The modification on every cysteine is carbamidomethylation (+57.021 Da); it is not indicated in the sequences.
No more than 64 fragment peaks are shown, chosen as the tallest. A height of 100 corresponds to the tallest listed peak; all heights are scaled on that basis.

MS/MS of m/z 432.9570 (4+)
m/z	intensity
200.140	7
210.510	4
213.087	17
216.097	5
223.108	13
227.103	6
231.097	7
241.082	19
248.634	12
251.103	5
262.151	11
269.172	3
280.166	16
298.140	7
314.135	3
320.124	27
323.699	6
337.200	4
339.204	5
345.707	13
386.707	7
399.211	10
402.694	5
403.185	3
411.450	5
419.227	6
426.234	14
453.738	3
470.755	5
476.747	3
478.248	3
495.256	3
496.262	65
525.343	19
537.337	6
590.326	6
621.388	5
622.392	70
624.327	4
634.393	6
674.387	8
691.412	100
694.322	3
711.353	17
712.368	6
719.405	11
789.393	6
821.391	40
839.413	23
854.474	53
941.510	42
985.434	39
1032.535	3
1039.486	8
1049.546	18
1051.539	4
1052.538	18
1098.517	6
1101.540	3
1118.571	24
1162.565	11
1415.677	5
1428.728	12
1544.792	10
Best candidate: SPEAKS(ph)PLQSQPHSR
Confidence in the match: moderate, 80%
Not ruled out: S(ph)PEAKSPLQSQPHSR - very low, 15%
These differ only in where the modification sits.
Protein match: Ena/VASP-like protein (EVL, Q9UI08)
Residues: 349-363
Species: Homo sapiens
Neutral mass: 1727.799 Da
Peak annotations for the first candidate:
496.262  y4
821.391  y14^2
1118.571  y10-H3PO4
839.413  y7
1049.546  y9
711.353  y6
426.234  internal-PEAK
248.634  y4^2
262.151  y2
399.211  y3
298.140  internal-PEA
339.204  internal-PLQ
1415.677  y12
624.327  y5
314.135  b3
478.248  y4-H2O
495.256  b5-H2O
476.747  y8^2
694.322  y6-NH3

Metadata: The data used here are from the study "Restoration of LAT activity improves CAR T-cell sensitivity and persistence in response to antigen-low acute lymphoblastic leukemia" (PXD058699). The sample is from Homo sapiens. Enzymatic digestion was performed using trypsin. These spectra were measured on Q Exactive HF-X. Multiply charged fragments may be listed at their singly charged m/z, since the data were charge-deconvoluted.